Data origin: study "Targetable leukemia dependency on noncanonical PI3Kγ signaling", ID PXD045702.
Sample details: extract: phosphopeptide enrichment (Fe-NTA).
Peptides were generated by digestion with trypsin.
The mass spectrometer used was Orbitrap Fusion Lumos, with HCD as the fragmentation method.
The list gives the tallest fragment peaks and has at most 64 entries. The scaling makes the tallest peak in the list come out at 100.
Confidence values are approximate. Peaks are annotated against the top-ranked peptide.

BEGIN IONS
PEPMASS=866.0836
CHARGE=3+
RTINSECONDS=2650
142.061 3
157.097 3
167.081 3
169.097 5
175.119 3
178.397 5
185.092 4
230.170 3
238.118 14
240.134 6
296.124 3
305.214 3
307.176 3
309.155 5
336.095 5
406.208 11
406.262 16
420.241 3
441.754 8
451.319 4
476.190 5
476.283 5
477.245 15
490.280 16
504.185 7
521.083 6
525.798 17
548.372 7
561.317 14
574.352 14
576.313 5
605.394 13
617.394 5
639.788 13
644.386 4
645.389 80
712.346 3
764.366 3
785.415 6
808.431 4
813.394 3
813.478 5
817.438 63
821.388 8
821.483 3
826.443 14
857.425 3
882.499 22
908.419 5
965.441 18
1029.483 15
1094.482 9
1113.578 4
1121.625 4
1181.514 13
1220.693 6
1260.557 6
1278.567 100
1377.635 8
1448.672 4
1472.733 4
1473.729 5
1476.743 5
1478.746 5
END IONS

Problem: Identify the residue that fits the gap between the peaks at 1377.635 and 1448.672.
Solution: Gap of 71.037 observed, consistent with residue mass 71.037 for alanine (A).

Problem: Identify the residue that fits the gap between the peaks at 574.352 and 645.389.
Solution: Observed 71.037, residue mass 71.037, matched to alanine (A).

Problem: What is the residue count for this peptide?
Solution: The peptide is 24 residues long.

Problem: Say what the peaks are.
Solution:
- internal PS-CO, 157.097
- internal PS-H2O, 167.081
- internal PA, 169.097
- y1, 175.119
- internal PS, 185.092
- internal PAA, 240.134
- intact tag, 305.214
- internal PAS[+79.9663], 336.095
- b1, 406.262
- internal PAS[+79.9663]PA, 504.185
- b3, 574.352
- a4, 617.394
- y13²⁺, 639.788
- b4, 645.389
- y7, 764.366
- b6, 813.478
- y8, 821.388
- b7-H3PO4, 882.499
- y9, 908.419
- y10, 965.441
- y11, 1094.482
- b10-H3PO4, 1121.625
- y12, 1181.514
- b11-H3PO4, 1220.693
- y13-H2O, 1260.557
- y13, 1278.567
- y14, 1377.635
- y15, 1448.672

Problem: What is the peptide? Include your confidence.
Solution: [+304.2071]-TPAAPAS[+79.9663]PAAVPSEGSGGSTTGWR - 99%